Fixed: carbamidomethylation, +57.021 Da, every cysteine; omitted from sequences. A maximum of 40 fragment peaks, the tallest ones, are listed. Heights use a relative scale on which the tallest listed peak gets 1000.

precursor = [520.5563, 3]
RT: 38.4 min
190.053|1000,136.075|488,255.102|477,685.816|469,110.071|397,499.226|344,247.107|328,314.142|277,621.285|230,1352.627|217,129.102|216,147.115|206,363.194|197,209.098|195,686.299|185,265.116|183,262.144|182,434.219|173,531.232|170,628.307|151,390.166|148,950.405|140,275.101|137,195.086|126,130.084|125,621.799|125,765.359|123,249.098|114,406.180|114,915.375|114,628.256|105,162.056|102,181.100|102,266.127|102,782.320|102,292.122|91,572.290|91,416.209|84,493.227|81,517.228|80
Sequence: [Acetyl]-M[Oxidation]EYQGQHGHATDK
Estimated probability: 99%
Matched intensity: 57% | Backbone bonds with an ion: 8 of 12 | Precursor neutral mass: 1558.647 Da | Order taken from the database: Y3-Q6, G8-H9
Fragment annotation: 147.12 (y1), 262.14 (y2), 363.19 (y3), 434.22 (y4), 628.31 (y6), 765.36 (y7), 621.29 (y11 2+), 685.82 (y12 2+), 190.05 (b1), 129.10 (y1-H2O), 130.08 (y1-NH3), 416.21 (y4-H2O), 531.23 (y10-NH3 2+), 162.06 (a1), 499.23 (precursor-CH4SO 3+), 266.13 (QH internal), 110.07 (imm. H), 136.08 (imm. Y)

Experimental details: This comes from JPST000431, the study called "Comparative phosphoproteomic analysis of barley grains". Digestion: trypsin. The data come from TripleTOF 5600.